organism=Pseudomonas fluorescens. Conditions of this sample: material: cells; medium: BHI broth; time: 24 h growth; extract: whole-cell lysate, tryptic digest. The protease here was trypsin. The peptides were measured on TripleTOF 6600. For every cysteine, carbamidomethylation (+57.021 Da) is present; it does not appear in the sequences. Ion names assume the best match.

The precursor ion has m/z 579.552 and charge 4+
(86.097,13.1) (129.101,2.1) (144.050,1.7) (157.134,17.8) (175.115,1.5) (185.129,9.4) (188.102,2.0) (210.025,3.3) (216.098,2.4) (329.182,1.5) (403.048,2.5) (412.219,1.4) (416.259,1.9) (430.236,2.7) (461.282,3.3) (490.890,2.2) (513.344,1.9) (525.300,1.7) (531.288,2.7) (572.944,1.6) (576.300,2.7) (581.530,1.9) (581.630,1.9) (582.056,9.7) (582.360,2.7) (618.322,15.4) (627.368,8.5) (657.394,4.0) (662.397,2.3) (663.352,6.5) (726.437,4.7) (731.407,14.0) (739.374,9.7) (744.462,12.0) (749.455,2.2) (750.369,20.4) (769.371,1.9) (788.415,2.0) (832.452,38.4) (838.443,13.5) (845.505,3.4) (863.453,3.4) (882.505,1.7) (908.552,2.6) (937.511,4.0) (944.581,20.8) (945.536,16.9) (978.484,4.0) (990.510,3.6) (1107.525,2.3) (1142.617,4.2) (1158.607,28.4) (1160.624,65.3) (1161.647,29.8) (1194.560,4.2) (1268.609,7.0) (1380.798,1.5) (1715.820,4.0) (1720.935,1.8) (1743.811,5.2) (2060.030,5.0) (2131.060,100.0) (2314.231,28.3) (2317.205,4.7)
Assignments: {"y4": 461.282, "y5": 576.300, "y6": 663.352, "y7": 750.369, "y8": 863.453, "y9": 978.484, "y10": 1107.525, "y11": 1194.560, "y19": 2060.030, "y20": 2131.060, "b2": 185.129, "y1-H2O": 129.101, "a2": 157.134, "imm. L/I": 86.097}
Putative peptide: AIAEVRGPEVVSEDISSDGTRK, good, 90%
PTMs: none
Chemical formula: C96H163N29O37
Theoretical neutral mass: 2314.1765 Da
Backbone bonds with an ion: 10 of 21
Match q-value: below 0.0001
Protein match: Dual-specificity RNA methyltransferase RlmN (rlmN, C3K1L7)
Protein positions: 63-84
Organism: Pseudomonas fluorescens
Residues whose order the peaks leave open: A1-I2, E4-V11, G19-K22